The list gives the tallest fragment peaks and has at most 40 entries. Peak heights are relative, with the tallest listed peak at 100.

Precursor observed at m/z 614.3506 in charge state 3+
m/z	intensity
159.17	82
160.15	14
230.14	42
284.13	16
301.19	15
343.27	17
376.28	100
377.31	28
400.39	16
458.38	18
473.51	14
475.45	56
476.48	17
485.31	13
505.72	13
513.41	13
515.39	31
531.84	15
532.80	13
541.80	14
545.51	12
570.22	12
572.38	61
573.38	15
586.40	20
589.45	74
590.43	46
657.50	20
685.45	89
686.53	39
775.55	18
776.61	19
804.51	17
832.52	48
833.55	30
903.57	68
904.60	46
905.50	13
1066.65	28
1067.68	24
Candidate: [TMT6plex]-LDNLFAYWNVK[TMT6plex] (0.99)
PTMs: a TMT 6/10/11-plex tag on the N-terminus and a TMT 6/10/11-plex tag on K11
Formula: C83[13C]8H135N17[15N]2O21
Monoisotopic mass: 1840.0289 Da
Precursor mass error: +0.6 ppm
Share of listed intensity explained: 72%
Bond coverage: 10 of 10
Species: Homo sapiens
Measured neutral mass: 1840.030 Da
Peak labels:
376.28	y1
685.45	b4
159.17	imm. W
589.45	y3
903.57	b6
572.38	b3
475.45	y2
832.52	b5
904.60	b6 M+1
686.53	b4 M+1
833.55	b5 M+1
1066.65	b7
377.31	y1 M+1
1067.68	b7 M+1
657.50	a4
458.38	b2
775.55	y4
476.48	y2 M+1
343.27	b1
573.38	b3 M+1
505.72	y6++

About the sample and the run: Derived from Homo sapiens. The proteins underwent trypsin digestion. Measured on Orbitrap Fusion (HCD). Fragment tolerance: 0.5 m/z.